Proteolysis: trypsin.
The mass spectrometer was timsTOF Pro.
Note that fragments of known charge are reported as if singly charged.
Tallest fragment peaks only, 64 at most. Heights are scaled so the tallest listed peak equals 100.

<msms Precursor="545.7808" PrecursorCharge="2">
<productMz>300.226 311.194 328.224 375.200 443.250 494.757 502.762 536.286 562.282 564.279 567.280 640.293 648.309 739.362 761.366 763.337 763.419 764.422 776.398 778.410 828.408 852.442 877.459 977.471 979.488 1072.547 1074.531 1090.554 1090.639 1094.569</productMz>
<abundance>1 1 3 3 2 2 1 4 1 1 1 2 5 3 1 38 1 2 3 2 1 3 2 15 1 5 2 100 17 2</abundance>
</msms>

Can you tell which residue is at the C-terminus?
Arginine (R)

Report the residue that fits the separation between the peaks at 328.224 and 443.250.
The spacing comes out at 115.026. That corresponds to aspartate (D), residue mass 115.027.

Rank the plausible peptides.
{"LK[+86.0368]DSWAER": "90%"}

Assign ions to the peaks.
y3 at 375.200 | y5 at 648.309 | y6 at 763.337 | y7 at 977.471 | b2 at 328.224 | b3 at 443.250 | b2-17 at 311.194 | a2 at 300.226 | precursor at 1090.554

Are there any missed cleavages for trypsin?
None present.